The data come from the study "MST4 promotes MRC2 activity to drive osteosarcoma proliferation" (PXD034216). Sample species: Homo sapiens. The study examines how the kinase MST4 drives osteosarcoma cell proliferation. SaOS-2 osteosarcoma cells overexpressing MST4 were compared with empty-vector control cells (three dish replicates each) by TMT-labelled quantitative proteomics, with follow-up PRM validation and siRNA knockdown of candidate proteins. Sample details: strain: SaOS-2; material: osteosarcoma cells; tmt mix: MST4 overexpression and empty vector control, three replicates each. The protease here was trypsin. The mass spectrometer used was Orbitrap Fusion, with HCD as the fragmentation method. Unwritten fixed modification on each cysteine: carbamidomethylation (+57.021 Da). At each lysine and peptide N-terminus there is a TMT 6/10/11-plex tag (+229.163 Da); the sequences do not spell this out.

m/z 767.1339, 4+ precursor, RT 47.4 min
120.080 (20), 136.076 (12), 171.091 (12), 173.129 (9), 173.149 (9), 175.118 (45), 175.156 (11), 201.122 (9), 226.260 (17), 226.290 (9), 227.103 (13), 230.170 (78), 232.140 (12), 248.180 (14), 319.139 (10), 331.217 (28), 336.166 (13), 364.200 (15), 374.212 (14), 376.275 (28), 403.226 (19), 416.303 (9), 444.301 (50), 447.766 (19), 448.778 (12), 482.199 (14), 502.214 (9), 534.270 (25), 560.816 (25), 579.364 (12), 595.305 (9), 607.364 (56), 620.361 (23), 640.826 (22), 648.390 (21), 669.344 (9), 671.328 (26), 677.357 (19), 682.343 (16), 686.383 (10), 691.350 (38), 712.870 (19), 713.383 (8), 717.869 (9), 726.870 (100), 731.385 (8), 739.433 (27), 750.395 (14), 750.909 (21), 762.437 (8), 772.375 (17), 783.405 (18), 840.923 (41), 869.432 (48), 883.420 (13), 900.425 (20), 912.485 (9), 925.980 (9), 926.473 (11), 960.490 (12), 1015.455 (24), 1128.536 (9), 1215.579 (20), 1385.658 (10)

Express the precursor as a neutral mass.
3064.506 Da, obtained as 4 × (m/z − 1.00728).

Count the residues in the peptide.
It contains 22 residues.

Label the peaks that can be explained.
175.12 y1 +R, 403.23 y3 +VE, 534.27 y4 +M, 671.33 y5 +H, 336.17 y5++, 772.38 y6 +T, 900.43 y7 +Q, 1015.46 y8 +D, 1128.54 y9 +L, 1215.58 y10 +S, 1385.66 y12 +GL, 447.77 b3++ +FKC, 560.82 b5++ +PE, 640.83 b6++ +C, 691.35 b7++ +T, 726.87 b8++ +A, 783.41 b9++ +I, 840.92 b10++ +D, 869.43 b11++ +G, 925.98 b12++ +L, 883.42 y7-NH3, 682.34 b7-H2O++, 717.87 b8-H2O++, 960.49 b13-H2O++, 173.13 int LS-CO, 201.12 int LS, 227.10 int PE, 482.20 int DQTH, 120.08 imm. F, 230.17 cleaved tag

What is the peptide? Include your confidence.
FKCPECTAIDGLSLDQTHMVER
Certainty: 99%

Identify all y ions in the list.
y1, y3, y4, y5, y6, y7, y8, y9, y10 and y12.

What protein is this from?
Exostosin-2 (EXT2, Q93063), residues 652 to 673.